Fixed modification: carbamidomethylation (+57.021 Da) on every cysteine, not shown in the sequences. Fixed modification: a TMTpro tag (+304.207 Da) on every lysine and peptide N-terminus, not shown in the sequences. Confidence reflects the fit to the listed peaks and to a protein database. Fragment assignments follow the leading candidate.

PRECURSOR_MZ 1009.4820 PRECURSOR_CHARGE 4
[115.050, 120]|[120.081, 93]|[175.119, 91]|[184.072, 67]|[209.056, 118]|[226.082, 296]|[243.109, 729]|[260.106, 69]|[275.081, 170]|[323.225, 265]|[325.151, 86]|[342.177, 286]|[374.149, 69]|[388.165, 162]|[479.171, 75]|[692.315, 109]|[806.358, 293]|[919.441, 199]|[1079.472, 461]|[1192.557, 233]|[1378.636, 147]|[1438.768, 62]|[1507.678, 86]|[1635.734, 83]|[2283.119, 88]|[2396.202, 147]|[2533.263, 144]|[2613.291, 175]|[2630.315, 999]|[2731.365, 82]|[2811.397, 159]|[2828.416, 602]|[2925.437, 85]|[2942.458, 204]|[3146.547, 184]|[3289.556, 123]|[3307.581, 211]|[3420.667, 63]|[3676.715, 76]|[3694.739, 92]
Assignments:
| m/z | ion |
|---|---|
| 175.119 | y1 +R |
| 692.315 | y5 |
| 806.358 | y6 +N |
| 919.441 | y7 +L |
| 1079.472 | y8 +C |
| 1192.557 | y9 +L |
| 1378.636 | y10 +W |
| 1507.678 | y11 +E |
| 1635.734 | y12 +Q |
| 374.149 | internal-VCN |
| 388.165 | internal-QVC |
| 479.171 | internal-CGFN |
| 120.081 | imm F |
First choice: NQVCNLCGFNPTPHLTEIQEWLCLNCQTQR (prob. 90%)
Mods: only the fixed ones
Calculated mass: 4033.8980 Da
Precursor error: +0.2 ppm
Matched intensity: 27%
Backbone bonds with an ion: 9 of 29
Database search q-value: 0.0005
Species: Rattus norvegicus
Precursor neutral mass: 4033.899 Da

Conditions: Organism(s): Rattus norvegicus. Experimental condition: material: hippocampus; time: young adult (8 weeks old at start); tmt mix: ethanol gavage and water gavage rats; fraction: 9. enzyme=trypsin. These spectra were measured on Q Exactive HF.